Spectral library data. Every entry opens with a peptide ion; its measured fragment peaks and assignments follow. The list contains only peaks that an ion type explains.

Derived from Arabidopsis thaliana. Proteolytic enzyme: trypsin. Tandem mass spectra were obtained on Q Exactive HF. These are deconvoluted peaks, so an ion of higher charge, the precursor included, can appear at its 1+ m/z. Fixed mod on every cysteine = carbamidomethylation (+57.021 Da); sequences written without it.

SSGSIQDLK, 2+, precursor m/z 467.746
84.0450; 10 imm. Q-NH3
84.0813; 21 imm. K-NH3
86.0969; 63 imm. L/I
88.0398; 4 imm. D
101.0714; 6 imm. Q
129.1023; 36 y1-H2O
130.0865; 12 y1-NH3
145.0605; 11 internal SG
147.0763; 100 a2
147.1126; 34 y1
157.0608; 16 b2-H2O
173.1282; 14 internal SI-CO
175.0713; 74 b2
201.1234; 17 internal SI
214.0819; 21 b3-H2O
232.0924; 6 b3
242.1842; 3 y2-H2O
244.0924; 5 internal QD
260.1965; 36 y2
301.1133; 8 b4-H2O
319.1231; 6 b4
343.1955; 6 y6-H2O 2+
352.2018; 5 y6 2+
357.1759; 6 internal IQD
371.7065; 5 y7-H2O 2+
375.2235; 17 y3
380.7103; 4 y7 2+
386.2020; 5 internal GSIQ
414.2003; 5 b5-H2O
415.2261; 5 y8-H2O 2+
424.2289; 4 y8 2+
485.2677; 4 y4-H2O
503.2812; 27 y4
616.3672; 19 y5
703.3991; 20 y6
742.4036; 6 y7-H2O
760.4189; 80 y7
847.4573; 8 y8
Reliability: very strong